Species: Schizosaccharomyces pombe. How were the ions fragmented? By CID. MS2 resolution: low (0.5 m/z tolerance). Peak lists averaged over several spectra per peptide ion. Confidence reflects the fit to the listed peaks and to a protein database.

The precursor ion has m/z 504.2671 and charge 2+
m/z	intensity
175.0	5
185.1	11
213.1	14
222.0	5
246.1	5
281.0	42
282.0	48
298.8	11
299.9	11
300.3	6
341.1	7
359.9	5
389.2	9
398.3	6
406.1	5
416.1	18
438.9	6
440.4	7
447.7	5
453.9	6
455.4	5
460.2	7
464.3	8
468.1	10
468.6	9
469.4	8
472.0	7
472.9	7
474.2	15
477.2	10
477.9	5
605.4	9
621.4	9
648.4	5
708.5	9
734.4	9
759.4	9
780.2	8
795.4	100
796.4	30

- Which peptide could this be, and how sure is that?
  IVSSFNANR [99%]

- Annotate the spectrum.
  y7 795.4, b3-H2O 282.0, y7 iso1 796.4, y4 474.2, b2 213.1, a2 185.1, y7-H2O 2+ 389.2, y5 621.4, y6 708.5, y7 2+ 398.3, b3 300.3, y1 175.0, b6 648.4, y8 2+ 447.7

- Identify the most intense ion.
  The peak at m/z 795.4 is y7: the last 7 residues (SSFNANR), charge 1+.